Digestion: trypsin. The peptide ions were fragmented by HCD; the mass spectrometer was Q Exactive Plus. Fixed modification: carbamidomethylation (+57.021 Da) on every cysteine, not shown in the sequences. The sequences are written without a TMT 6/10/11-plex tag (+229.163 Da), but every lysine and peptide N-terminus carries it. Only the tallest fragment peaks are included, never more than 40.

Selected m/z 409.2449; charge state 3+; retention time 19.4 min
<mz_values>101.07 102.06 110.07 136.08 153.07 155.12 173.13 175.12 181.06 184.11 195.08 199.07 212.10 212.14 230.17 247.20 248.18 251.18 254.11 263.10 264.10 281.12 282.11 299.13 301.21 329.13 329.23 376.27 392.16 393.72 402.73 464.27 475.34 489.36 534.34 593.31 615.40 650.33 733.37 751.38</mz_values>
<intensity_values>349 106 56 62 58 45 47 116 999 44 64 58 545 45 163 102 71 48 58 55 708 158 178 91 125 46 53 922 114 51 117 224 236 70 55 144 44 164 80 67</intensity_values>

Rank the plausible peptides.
{"AYEGTVK": "99%"}

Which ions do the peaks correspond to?
376.27: y1+; 475.34: y2+; 301.21: b1+; 464.27: b2+; 593.31: b3+; 650.33: b4+; 751.38: b5+; 615.40: y4-H2O+; 733.37: b5-H2O+; 102.06: immonium E; 136.08: immonium Y; 230.17: tag ion

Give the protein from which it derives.
Cold-shock protein (DQK91_08960, A0A6P1ZIP8), residues 2 to 8.

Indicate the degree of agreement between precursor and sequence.
Computed m/z 409.2446, giving +0.7 ppm error.

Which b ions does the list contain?
b1, b2, b3, b4 and b5.